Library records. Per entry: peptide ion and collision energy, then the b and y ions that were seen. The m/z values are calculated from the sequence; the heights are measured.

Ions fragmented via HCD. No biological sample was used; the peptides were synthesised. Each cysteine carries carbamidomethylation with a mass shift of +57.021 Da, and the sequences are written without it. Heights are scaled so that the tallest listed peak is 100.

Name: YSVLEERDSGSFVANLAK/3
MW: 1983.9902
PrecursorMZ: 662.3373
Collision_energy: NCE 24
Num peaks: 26
147.113 8 y1
218.150 2 y2
251.103 32 b2
308.195 2 y6²⁺
350.171 13 b3
381.729 3 y7²⁺
463.255 5 b4
496.738 2 b8²⁺
516.314 16 y5
540.254 3 b9²⁺
612.281 5 b11²⁺
615.382 15 y6
632.836 5 y12²⁺
685.815 2 b12²⁺
697.357 20 y13²⁺
721.340 2 b6
735.349 2 b13²⁺
761.878 67 y14²⁺
818.420 100 y15²⁺
867.955 65 y16²⁺
877.441 5 b7
884.431 3 b16²⁺
906.504 5 y9
911.471 46 y17²⁺
1108.563 2 y11
1223.554 3 b11

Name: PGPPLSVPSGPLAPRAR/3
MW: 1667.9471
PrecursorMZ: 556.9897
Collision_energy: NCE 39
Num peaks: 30
155.081 42 b2
175.119 12 y1
246.156 2 y2
250.159 2 y4²⁺
252.134 11 b3
349.187 4 b4
390.746 4 y7²⁺
419.256 6 y8²⁺
462.271 2 b5
462.772 4 y9²⁺
499.310 6 y4
511.299 100 y10²⁺
549.303 1 b6
560.833 13 y11²⁺
570.347 2 y5
604.349 39 y12²⁺
660.891 24 y13²⁺
683.431 1 y6
709.417 65 y14²⁺
757.944 4 y15²⁺
780.484 3 y7
786.454 11 y16²⁺
837.505 2 y8
924.537 3 y9
986.531 1 b11
1021.590 19 y10
1120.659 1 y11
1207.691 2 y12
1320.775 1 y13
1417.827 1 y14

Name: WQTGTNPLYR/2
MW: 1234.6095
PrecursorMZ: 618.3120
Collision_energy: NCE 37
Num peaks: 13
175.119 35 y1
315.145 17 b2
331.685 1 y5²⁺
338.182 14 y2
416.193 3 b3
451.266 4 y3
461.243 1 y8²⁺
548.319 57 y4
662.362 16 y5
763.410 10 y6
820.431 36 y7
921.479 100 y8
1049.537 16 y9

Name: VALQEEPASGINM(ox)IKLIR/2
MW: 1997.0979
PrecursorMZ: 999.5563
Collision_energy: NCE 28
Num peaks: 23
171.113 7 b2
175.119 15 y1
284.197 11 b3
288.203 3 y2
401.287 9 y3
412.255 10 b4
529.382 9 y4
541.298 10 b5
642.466 3 y5
664.890 19 y12²⁺
670.341 17 b6
729.411 8 y13²⁺
793.932 6 y14²⁺
857.961 12 y15²⁺
903.544 12 y7
914.503 25 y16²⁺
950.022 5 y17²⁺
1073.650 11 y9
1160.682 11 y10
1231.719 6 y11
1328.772 100 y12
1457.814 20 y13
1586.857 16 y14

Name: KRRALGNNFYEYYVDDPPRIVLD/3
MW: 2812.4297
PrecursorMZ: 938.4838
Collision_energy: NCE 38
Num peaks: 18
247.129 2 y2
398.749 2 b7²⁺
441.304 2 b3
455.770 8 b8²⁺
529.304 7 b9²⁺
610.836 7 b10²⁺
615.382 5 y5
675.357 22 b11²⁺
712.435 5 y6
756.889 7 b12²⁺
809.488 100 y7
838.421 7 b13²⁺
924.515 4 y8
945.468 16 b15²⁺
1002.982 35 b16²⁺
1051.508 2 b17²⁺
1138.610 2 y10
1301.674 2 y11

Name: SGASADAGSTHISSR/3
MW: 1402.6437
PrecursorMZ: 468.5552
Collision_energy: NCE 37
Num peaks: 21
145.061 100 b2
175.119 25 y1
216.098 35 b3
262.151 5 y2
300.167 29 y5²⁺
303.130 6 b4
349.183 60 y3
350.690 17 y6²⁺
394.206 14 y7²⁺
422.717 31 y8²⁺
458.236 45 y9²⁺
462.267 55 y4
515.749 41 y10²⁺
551.268 12 y11²⁺
594.784 11 y12²⁺
599.326 50 y5
700.374 25 y6
787.406 19 y7
844.427 60 y8
915.464 22 y9
1030.491 23 y10

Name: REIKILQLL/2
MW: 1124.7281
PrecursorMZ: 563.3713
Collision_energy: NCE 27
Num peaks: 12
132.102 10 y1
245.186 28 y2
373.245 9 y3
377.253 6 b6²⁺
399.235 21 b3
441.282 55 b7²⁺
486.329 4 y4
497.824 100 b8²⁺
527.330 16 b4
640.414 37 b5
753.498 60 b6
881.557 37 b7

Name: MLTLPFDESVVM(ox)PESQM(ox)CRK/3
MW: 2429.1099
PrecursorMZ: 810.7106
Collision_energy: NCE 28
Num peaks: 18
147.113 2 y1
245.132 24 b2
346.180 37 b3
459.264 4 b4
526.237 2 y8²⁺
610.280 2 y4
649.289 3 y10²⁺
742.339 3 y12²⁺
806.860 4 y13²⁺
825.371 2 y6
864.373 7 y14²⁺
937.908 7 y15²⁺
986.434 100 y16²⁺
1042.976 9 y17²⁺
1051.466 18 y8
1093.500 19 y18²⁺
1198.501 5 y9
1297.570 4 y10

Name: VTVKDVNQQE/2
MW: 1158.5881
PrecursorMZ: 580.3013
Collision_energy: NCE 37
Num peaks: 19
148.060 45 y1
201.123 100 b2
276.119 24 y2
300.192 3 b3
378.716 15 b7²⁺
404.178 3 y3
428.287 8 b4
442.745 7 b8²⁺
506.775 1 b9²⁺
518.221 3 y4
543.314 58 b5
617.289 1 y5
642.382 33 b6
756.425 28 b7
860.411 7 y7
884.484 7 b8
959.479 5 y8
1012.542 1 b9
1060.527 2 y9